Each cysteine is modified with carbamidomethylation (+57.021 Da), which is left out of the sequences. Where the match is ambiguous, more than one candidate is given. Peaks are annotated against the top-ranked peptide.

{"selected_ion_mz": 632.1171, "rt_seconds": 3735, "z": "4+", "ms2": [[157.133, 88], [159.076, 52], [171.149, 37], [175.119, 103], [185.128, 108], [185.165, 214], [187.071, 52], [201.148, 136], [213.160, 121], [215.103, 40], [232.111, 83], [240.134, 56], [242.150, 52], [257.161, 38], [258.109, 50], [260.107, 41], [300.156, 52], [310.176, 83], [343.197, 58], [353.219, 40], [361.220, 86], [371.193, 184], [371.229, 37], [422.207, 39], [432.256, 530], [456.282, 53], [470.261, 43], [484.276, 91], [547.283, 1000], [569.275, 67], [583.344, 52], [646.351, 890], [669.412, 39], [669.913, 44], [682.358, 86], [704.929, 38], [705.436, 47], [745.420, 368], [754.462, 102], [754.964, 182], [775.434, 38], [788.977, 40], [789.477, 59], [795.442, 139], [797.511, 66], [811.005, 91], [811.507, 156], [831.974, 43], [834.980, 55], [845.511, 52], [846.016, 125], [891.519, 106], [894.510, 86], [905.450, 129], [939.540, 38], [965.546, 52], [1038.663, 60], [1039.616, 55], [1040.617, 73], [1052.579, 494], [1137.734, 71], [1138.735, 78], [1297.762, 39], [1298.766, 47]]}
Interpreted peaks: y1 +R 175.119, y3 +SV 361.220, y4 +A 432.256, y5 +D 547.283, y6 +V 646.351, y7 +V 745.420, y8 +C 905.450, b2 +LA 185.128, b3 +G 242.150, b4 +E 371.193, b5 +I 484.276, b6 +V 583.344, b10 1039.616, b13++ +KAV 669.412, b15++ +IG 754.462, b16++ +L 811.005, y2-NH3 257.161, a2 157.133, a4 343.197, a5 456.282, internal AS 159.076, internal GE 187.071, internal VD 215.103, internal CV-CO 232.111, internal AGE 258.109, internal CV 260.107, internal GEI 300.156, b13++ isotope 669.913, b15++ isotope 754.964, b16++ isotope 811.507
First choice: LAGEIVNKTLKAVIGLCVVDASVR (0.99)
Chemical formula: C111H197N31O33S
Precursor error: -0.7 ppm
Explained intensity: 63%
Backbone bonds with an ion: 15 of 23
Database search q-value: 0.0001
Precursor neutral mass: 2524.439 Da
Order not shown by the fragments: L1-A2, N7-L10, K11-V13, I14-G15, S22-V23
Likely co-fragmented peptide: IVSAVLLFGSMK (2+), giving b2 213.160, b4 371.229, y4 422.207, y5 569.275, y6 682.358, y7 795.442, y8 894.510, y9 965.546, y10 1052.579

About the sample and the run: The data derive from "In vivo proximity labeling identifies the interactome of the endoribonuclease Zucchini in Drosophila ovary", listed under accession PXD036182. The analysed material came from Drosophila melanogaster. Sample conditions: material: ovary; genotype: transgenic Zucchini-TurboID; treatment: bait: Zucchini-TurboID; extract: streptavidin-enriched biotinylated peptides. Digestion enzyme: trypsin. Fragment spectra were generated by HCD and measured on Orbitrap Eclipse.